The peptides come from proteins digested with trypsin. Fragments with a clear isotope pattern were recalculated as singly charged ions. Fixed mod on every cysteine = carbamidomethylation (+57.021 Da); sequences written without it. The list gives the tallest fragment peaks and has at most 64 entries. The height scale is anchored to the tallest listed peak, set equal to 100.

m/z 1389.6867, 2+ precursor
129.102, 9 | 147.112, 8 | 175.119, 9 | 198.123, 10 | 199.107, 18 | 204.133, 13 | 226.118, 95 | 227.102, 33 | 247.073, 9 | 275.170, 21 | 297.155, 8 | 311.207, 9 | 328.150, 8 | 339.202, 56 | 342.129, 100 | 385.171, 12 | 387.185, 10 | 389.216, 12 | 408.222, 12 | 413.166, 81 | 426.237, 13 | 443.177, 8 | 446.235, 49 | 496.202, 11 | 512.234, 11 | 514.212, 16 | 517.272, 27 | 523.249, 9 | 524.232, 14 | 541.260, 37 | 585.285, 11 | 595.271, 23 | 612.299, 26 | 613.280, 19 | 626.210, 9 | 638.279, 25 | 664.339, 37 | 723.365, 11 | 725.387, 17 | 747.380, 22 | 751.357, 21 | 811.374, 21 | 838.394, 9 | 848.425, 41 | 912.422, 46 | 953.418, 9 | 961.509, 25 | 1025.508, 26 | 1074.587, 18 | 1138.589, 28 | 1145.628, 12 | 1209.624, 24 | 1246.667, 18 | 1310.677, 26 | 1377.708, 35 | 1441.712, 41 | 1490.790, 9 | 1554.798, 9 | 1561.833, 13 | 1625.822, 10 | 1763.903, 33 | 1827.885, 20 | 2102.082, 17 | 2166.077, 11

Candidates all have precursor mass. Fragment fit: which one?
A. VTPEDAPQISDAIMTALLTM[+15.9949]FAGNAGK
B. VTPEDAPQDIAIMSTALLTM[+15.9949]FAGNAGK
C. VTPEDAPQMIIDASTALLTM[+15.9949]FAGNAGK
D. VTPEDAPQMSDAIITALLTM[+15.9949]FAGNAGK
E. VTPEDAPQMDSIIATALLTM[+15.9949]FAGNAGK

A. Totals of matched b and y ions: 20 for A, 17 for B, 16 for C, 16 for D and 16 for E.

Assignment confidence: confident, 99%
Peak labels:
| m/z | ion |
|---|---|
| 129.102 | y1-H2O |
| 147.112 | y1 |
| 204.133 | y2 |
| 275.170 | y3 |
| 297.155 | internal APQ |
| 328.150 | internal TPE |
| 339.202 | internal PQI |
| 342.129 | internal PED |
| 387.185 | internal ISDA |
| 389.216 | y4 |
| 413.166 | internal PEDA |
| 426.237 | internal PQIS |
| 443.177 | internal TPED |
| 446.235 | y5 |
| 517.272 | y6 |
| 524.232 | b5-H2O |
| 541.260 | internal PQISD |
| 585.285 | a6 |
| 595.271 | b6-H2O |
| 612.299 | internal PQISDA |
| 613.280 | b6 |
| 638.279 | internal PEDAPQ |
| 664.339 | y7 |
| 747.380 | y8-CH4SO |
| 811.374 | y8 |
| 838.394 | b8 |
| 848.425 | y9-CH4SO |
| 912.422 | y9 |
| 961.509 | y10-CH4SO |
| 1025.508 | y10 |
| 1074.587 | y11-CH4SO |
| 1138.589 | y11 |
| 1145.628 | y12-CH4SO |
| 1209.624 | y12 |
| 1246.667 | y13-CH4SO |
| 1310.677 | y13 |
| 1377.708 | y14-CH4SO |
| 1441.712 | y14 |
| 1490.790 | y15-CH4SO |
| 1554.798 | y15 |
| 1561.833 | y16-CH4SO |
| 1625.822 | y16 |
| 1763.903 | y18-CH4SO |
| 1827.885 | y18 |
| 2102.082 | y21-CH4SO |
| 2166.077 | y21 |